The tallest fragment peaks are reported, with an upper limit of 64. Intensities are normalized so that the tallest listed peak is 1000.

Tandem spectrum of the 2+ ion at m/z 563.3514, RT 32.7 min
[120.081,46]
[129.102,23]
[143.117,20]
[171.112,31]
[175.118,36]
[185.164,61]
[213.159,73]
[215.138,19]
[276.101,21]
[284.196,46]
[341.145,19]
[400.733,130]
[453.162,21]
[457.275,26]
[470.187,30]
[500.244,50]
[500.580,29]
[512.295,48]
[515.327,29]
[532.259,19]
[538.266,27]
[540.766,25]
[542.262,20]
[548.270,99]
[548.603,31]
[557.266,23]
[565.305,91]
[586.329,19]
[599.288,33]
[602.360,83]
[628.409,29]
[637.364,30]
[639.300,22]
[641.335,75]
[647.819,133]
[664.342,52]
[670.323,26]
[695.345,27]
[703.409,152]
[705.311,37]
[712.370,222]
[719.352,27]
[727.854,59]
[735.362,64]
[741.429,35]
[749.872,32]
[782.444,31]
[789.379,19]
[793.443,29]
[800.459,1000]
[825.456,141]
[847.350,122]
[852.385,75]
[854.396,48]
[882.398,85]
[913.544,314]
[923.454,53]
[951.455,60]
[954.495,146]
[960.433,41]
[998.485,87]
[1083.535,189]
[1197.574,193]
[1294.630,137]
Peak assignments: [(175.118, "y1"), (602.360, "y5"), (703.409, "y6"), (800.459, "y7"), (400.733, "y7 2+"), (913.544, "y8"), (457.275, "y8 2+"), (213.159, "b2"), (782.444, "y7-H2O"), (185.164, "a2")]
Top candidate: LVLPTNTLVR - 0.99
PTMs: none | Chemical formula: C51H92N14O14 | Theoretical neutral mass: 1124.6917 Da | Cleavages seen: 5 of 9 | Source protein: cytochrome-c oxidase (PPAR00522_LOCUS13761, A0A7S0V2N7) | Position in protein: 66-75 | Precursor neutral mass: 1124.688 Da

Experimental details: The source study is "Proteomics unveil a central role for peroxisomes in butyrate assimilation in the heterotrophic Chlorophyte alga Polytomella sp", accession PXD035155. Species: Polytomella sp. SAG 198.80. Recorded for this sample: strain: SAG 198.80; material: cells; medium: HBP medium with butyrate (1 gC/L); time: exponential growth phase. Digestion of the proteins employed trypsin. The instrument in this experiment was Q Exactive HF.